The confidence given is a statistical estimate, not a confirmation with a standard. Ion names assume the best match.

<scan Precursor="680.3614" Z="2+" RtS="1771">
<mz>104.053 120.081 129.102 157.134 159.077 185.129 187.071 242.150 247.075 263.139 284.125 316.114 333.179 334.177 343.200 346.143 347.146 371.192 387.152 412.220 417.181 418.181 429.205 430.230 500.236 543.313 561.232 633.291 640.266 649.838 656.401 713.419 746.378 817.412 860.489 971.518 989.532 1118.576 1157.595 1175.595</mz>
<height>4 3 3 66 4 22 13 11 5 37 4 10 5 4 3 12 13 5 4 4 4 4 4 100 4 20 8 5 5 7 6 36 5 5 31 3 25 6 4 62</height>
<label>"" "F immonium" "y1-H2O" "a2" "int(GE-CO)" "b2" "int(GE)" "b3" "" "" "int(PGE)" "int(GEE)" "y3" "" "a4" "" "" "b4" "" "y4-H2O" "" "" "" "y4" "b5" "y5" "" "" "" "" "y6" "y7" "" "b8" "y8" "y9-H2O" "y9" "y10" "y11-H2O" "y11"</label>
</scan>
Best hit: AIGEEFGLLPGEK
Probability correct: 0.99
Precursor mass error: +0.0 ppm; Bonds covered: 9 of 12; Precursor neutral mass: 1358.708 Da; Specificity: one end was not made by the enzyme; Residues the ladder does not order: A1-I2, G11-K13

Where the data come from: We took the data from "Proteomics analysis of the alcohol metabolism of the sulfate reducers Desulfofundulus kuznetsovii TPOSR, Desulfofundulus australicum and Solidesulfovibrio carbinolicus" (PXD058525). Sample conditions: organism: Desulfofundulus kuznetsovii; strain: TPOSR; material: cells; genotype: wild type; treatment: electron donor: butanol; dose: 5 mM; medium: sulfate basal medium with cobalt and vitamin B12; time: mid-exponential phase; setting: 55 °C. The proteins had been digested by trypsin. Fragmentation by HCD; spectra measured on Orbitrap Exploris 480.